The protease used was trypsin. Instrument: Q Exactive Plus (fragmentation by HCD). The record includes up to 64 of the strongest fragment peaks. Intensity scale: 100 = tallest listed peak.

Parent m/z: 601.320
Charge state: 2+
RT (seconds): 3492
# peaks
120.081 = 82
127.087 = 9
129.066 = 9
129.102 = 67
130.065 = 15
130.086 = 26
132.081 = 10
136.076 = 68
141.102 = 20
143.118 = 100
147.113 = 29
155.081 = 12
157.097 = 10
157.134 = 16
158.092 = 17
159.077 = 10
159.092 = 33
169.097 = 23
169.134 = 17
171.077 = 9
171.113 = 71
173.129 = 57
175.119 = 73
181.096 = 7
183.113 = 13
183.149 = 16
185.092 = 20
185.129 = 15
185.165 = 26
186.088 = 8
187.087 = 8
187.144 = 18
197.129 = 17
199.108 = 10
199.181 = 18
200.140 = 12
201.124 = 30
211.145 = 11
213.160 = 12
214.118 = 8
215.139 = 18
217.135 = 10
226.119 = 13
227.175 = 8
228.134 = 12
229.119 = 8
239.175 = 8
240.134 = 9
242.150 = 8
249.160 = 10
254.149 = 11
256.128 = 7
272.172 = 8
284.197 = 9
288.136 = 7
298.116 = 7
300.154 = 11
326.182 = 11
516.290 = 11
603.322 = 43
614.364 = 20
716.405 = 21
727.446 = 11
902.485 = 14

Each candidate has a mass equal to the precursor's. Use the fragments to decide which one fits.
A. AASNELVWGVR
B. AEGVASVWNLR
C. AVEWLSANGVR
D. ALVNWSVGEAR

The answer is AVEWLSANGVR, option C.

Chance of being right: 0.99
Fragment matches: 143.118 a2; 158.092 y1-NH3; 159.092 Imm-W; 171.113 b2; 175.119 y1; 300.154 b3; 516.290 y5; 603.322 y6; 716.405 y7; 902.485 y8